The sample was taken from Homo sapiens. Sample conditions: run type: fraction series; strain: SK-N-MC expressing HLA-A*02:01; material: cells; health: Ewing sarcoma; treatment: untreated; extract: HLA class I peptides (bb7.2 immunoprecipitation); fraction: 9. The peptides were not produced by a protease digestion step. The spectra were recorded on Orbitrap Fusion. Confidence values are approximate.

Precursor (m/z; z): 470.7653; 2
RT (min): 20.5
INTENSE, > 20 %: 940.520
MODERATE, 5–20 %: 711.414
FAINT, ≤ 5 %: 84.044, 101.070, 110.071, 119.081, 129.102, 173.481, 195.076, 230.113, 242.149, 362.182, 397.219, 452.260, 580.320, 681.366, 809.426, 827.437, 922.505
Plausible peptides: {"TQSKVHQL": 0.90}
Precursor error: +2.4 ppm
Bond coverage: 4 of 7
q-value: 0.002
Neutral mass: 939.516 Da
Residues the ladder does not order: T1-Q2, S3-V5
Fragment ions:
397.219 y3 +HQL
711.414 y6 +SKV
230.113 b2 +TQ
681.366 b6
809.426 b7 +Q
242.149 y2-H2O
940.520 prec
84.044 imm. Q-NH3
101.070 imm. Q
110.071 imm. H